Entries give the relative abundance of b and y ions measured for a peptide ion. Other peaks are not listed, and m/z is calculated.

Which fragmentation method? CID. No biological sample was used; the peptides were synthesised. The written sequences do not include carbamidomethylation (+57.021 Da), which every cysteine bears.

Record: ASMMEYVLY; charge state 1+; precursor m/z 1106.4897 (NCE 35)
394.234 1 y3
421.157 1 b4
550.200 2 b5
557.297 2 y4
686.340 1 y5
713.263 13 b6
812.332 61 b7
817.380 1 y6
925.416 100 b8
948.421 1 y7
1035.453 1 y8

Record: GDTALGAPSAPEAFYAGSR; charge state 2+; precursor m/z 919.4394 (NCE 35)
262.151 1 y2
274.103 1 b3
319.172 1 y3
345.140 1 b4
390.210 2 y4
458.225 3 b5
499.241 1 y9²⁺
515.246 1 b6
553.273 4 y5
578.275 1 y11²⁺
586.283 20 b7
626.801 3 y12²⁺
662.320 1 y13²⁺
683.336 1 b8
690.831 1 y14²⁺
700.341 2 y6
747.373 4 y15²⁺
770.368 1 b9
771.378 2 y7
782.891 1 y16²⁺
833.415 1 y17²⁺
841.405 8 b10
890.929 1 y18²⁺
900.421 1 y8
938.458 1 b11
997.474 26 y9
1067.500 1 b12
1068.511 5 y10
1138.537 1 b13
1155.543 2 y11
1252.596 100 y12
1285.606 2 b14
1323.633 5 y13
1380.654 15 y14
1448.669 1 b15
1493.738 1 y15
1519.706 1 b16
1564.775 1 y16
1576.728 1 b17
1663.760 1 b18
1665.823 1 y17

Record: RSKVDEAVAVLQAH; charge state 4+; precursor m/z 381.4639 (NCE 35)
156.077 3 y1
157.773 1 b4³⁺
178.090 1 y3²⁺
196.115 1 b5³⁺
227.114 3 y2
234.632 18 y4²⁺
236.156 1 b4²⁺
239.129 1 b6³⁺
244.140 1 b2
262.808 1 b7³⁺
284.166 8 y5²⁺
295.831 1 b8³⁺
319.510 5 b9³⁺
319.685 5 y6²⁺
352.533 8 b10³⁺
355.172 20 y3
358.190 1 b6²⁺
369.219 1 y7²⁺
372.235 3 b3
390.228 6 b11³⁺
393.709 2 b7²⁺
427.238 1 y12³⁺
432.914 2 b12³⁺
443.243 12 b8²⁺
456.593 2 b13³⁺
468.257 32 y4
469.259 12 y9²⁺
471.304 3 b4
478.762 100 b9²⁺
526.772 1 y10²⁺
528.296 50 b10²⁺
567.325 3 y5
576.306 1 y11²⁺
584.838 2 b11²⁺
586.331 1 b5
638.362 1 y6
640.354 1 y12²⁺
648.867 1 b12²⁺
683.870 1 y13²⁺
715.373 1 b6
786.410 1 b7
885.479 1 b8
956.516 1 b9

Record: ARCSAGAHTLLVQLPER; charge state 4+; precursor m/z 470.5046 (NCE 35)
175.119 2 y1
201.111 10 y3²⁺
228.146 3 b2
257.653 6 y4²⁺
271.126 1 b8³⁺
273.626 1 b5²⁺
302.137 5 b6²⁺
304.162 3 y2
321.682 9 y5²⁺
337.656 1 b7²⁺
342.503 2 b10³⁺
371.216 3 y6²⁺
380.198 3 b11³⁺
388.176 1 b3
401.214 74 y3
406.185 2 b8²⁺
413.221 20 b12³⁺
426.251 3 y11³⁺
445.258 1 y12³⁺
455.907 54 b13³⁺
456.709 23 b9²⁺
468.937 1 y13³⁺
484.300 1 y8²⁺
493.601 61 b14³⁺
497.947 1 y14³⁺
513.251 3 b10²⁺
514.298 33 y4
525.952 2 b15³⁺
534.824 5 y9²⁺
546.245 2 b5
551.291 2 y15³⁺
568.966 1 b16³⁺
569.793 56 b11²⁺
603.267 4 b6
603.325 4 y16³⁺
603.354 4 y10²⁺
619.327 50 b12²⁺
642.357 12 y5
667.383 1 y12²⁺
674.304 1 b7
683.356 100 b13²⁺
739.898 16 b14²⁺
741.425 7 y6
746.418 1 y14²⁺
788.425 1 b15²⁺
811.363 1 b8
826.433 1 y15²⁺
854.509 1 y7
1025.495 1 b10
1138.579 1 b11

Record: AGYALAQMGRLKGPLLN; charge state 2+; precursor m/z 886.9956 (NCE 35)
246.145 1 y2
292.129 2 b3
359.229 1 y3
363.166 4 b4
456.282 6 y4
476.250 6 b5
484.306 4 y9²⁺
510.258 7 b10²⁺
513.303 15 y5
547.287 17 b6
641.398 34 y6
649.374 4 y12²⁺
659.358 9 b13²⁺
675.346 6 b7
741.435 7 y14²⁺
754.482 100 y7
764.427 6 b15²⁺
806.387 10 b8
820.969 35 b16²⁺
822.966 4 y15²⁺
851.477 7 y16²⁺
863.408 4 b9
910.583 2 y8
967.605 16 y9
1019.509 13 b10
1098.645 8 y10
1132.593 21 b11
1226.704 6 y11
1260.688 51 b12
1297.741 6 y12
1317.710 12 b13
1410.825 1 y13
1414.762 1 b14
1527.846 1 b15
1644.925 1 y15